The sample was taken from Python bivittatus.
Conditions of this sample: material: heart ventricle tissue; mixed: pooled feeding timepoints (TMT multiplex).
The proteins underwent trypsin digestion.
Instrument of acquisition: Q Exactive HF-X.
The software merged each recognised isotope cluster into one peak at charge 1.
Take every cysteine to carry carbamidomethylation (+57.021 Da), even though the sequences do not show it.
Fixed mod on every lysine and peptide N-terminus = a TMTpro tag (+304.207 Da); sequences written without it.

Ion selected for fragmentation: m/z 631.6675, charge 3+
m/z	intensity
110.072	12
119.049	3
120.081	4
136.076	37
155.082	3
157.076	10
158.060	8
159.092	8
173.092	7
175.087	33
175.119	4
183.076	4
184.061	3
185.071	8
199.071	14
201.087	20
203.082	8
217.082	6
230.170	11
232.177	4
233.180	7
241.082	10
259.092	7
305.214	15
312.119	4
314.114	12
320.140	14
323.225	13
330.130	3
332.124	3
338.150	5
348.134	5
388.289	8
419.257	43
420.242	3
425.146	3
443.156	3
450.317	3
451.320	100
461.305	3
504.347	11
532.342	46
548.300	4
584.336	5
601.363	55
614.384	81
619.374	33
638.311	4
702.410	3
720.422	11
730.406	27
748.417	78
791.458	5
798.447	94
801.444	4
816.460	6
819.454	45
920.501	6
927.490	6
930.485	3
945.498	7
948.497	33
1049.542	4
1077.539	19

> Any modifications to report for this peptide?
Yes, report oxidation on W8.

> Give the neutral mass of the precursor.
1891.981 Da, which is the difference m/z − 1.00728 multiplied by 3.

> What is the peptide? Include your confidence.
#1 NISEAEEW[Oxidation]YK [0.90]

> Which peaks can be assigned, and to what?
- 451.320: y1
- 614.384: y2
- 816.460: y3
- 945.498: y4
- 419.257: b1
- 532.342: b2
- 619.374: b3
- 748.417: b4
- 819.454: b5
- 948.497: b6
- 1077.539: b7
- 798.447: y3-H2O
- 927.490: y4-H2O
- 601.363: b3-H2O
- 730.406: b4-H2O
- 801.444: b5-H2O
- 930.485: b6-H2O
- 504.347: a2
- 720.422: a4
- 791.458: a5
- 920.501: a6
- 1049.542: a7
- 173.092: int EA-CO
- 183.076: int EA-H2O
- 199.071: int SE-H2O
- 201.087: int EA
- 217.082: int SE
- 241.082: int EE-H2O
- 259.092: int EE
- 312.119: int EAE-H2O
- 314.114: int EW[Oxidation]-H2O
- 330.130: int EAE
- 332.124: int EW[Oxidation]
- 136.076: Imm-Y
- 159.092: Imm-W
- 305.214: tag ion

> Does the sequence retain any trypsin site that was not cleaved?
None were missed.

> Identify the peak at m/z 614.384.
The signal at m/z 614.384 is annotated y2: the last 2 residues (YK), charge 1+.

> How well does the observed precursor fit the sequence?
The error is -0.3 ppm, given a calculated m/z of 631.6677.

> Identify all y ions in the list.
y1, y2, y3 and y4.